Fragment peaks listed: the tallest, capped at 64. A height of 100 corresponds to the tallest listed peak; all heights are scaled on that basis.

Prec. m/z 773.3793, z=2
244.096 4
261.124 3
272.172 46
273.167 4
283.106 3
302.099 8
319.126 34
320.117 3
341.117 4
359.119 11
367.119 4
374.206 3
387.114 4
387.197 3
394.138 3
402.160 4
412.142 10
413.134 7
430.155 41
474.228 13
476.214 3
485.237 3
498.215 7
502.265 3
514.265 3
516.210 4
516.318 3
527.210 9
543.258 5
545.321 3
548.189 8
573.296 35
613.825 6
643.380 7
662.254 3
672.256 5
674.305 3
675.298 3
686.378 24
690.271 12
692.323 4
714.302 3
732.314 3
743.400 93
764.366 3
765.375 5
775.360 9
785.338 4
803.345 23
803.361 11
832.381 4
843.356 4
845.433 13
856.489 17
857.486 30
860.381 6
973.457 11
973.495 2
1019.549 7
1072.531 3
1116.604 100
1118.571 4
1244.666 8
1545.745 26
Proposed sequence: ADDQPYLGIVSDPR
Est. probability: 0.99
Precursor error: -2.0 ppm
Explained intensity: 74%
Cleavages seen: 10 of 13
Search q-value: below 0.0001
Precursor neutral mass: 1544.744 Da
Peak identities: 272.17 y2; 387.20 y3; 474.23 y4; 573.30 y5; 686.38 y6; 743.40 y7; 856.49 y8; 1019.55 y9; 1116.60 y10; 1244.67 y11; 302.10 b3; 430.16 b4; 527.21 b5; 690.27 b6; 803.36 b7; 860.38 b8; 973.46 b9; 1072.53 b10; 613.83 y11-H2O++; 412.14 b4-H2O; 413.13 b4-NH3; 672.26 b6-H2O; 785.34 b7-H2O; 843.36 b8-NH3; 402.16 a4; 775.36 a7; 832.38 a8; 764.37 parent-H2O++; 1545.75 parent; 261.12 internal PY; 359.12 internal DDQ; 374.21 internal PYL; 502.27 internal QPYL; 643.38 internal PYLGIV

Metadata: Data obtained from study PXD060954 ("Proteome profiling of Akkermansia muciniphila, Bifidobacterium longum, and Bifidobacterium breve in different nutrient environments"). The material is from Akkermansia muciniphila ATCC BAA-835. Proteins were cut into peptides with trypsin. The mass spectrometer used for acquisition was timsTOF Pro.